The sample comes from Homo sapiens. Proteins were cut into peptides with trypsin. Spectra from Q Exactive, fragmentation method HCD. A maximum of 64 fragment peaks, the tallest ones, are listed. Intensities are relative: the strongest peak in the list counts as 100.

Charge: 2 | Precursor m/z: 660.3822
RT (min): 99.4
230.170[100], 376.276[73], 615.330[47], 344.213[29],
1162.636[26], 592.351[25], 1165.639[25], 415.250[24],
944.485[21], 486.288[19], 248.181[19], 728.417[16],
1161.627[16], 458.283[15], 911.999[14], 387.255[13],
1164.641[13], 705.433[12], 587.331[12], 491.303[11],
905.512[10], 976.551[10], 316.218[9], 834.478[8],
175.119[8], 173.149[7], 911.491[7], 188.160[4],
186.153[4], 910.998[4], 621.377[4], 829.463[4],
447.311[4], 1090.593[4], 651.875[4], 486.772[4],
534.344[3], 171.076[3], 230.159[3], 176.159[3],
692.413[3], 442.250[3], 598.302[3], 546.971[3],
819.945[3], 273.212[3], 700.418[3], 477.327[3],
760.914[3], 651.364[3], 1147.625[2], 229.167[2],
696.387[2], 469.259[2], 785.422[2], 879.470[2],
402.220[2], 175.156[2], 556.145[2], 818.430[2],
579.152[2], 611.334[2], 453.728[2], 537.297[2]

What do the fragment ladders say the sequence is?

Precursor neutral mass is 1318.750 Da (m/z 660.3822, charge state 2+).

y series, read from the C-terminus, starting from water plus a proton (19.018):
y1 376.276: +357.258 = K(+229.16)
y2 491.303: +115.027 = D
y3 592.351: +101.048 = T
y4 705.433: +113.082 = L/I
y5 834.478: +129.045 = E
y6 905.512: +71.034 = A
y7 976.551: +71.039 = A
Beyond the last y ion, up to the whole peptide (MH+): 343.21 = N with the terminal +229.16

The b-ion series, read from the N-terminus, with a start of 1.007 (one proton):
b1 344.213: +343.206 = N with the terminal +229.16
b2 415.250: +71.037 = A
b3 486.288: +71.038 = A
b4 615.330: +129.042 = E
b5 728.417: +113.087 = L/I
b6 829.463: +101.046 = T
b7 944.485: +115.022 = D
From the final b ion to the whole peptide (MH+ minus water): 357.26 = K(+229.16)

The peptide (+229.16)-NAAEITDK(+229.16) is the match, with a theoretical mass of 1318.750 Da. These steps cannot tell L from I.

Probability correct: 99%
Ion assignments:
| m/z | ion |
|---|---|
| 230.170 | intact tag |
| 316.218 | a1 |
| 344.213 | b1 |
| 376.276 | y1 |
| 387.255 | a2 |
| 415.250 | b2 |
| 469.259 | b3-NH3 |
| 486.288 | b3 |
| 491.303 | y2 |
| 587.331 | a4 |
| 592.351 | y3 |
| 598.302 | b4-NH3 |
| 615.330 | b4 |
| 651.875 | precursor-NH3^2+ |
| 700.418 | a5 |
| 705.433 | y4 |
| 728.417 | b5 |
| 829.463 | b6 |
| 834.478 | y5 |
| 905.512 | y6 |
| 944.485 | b7 |
| 976.551 | y7 |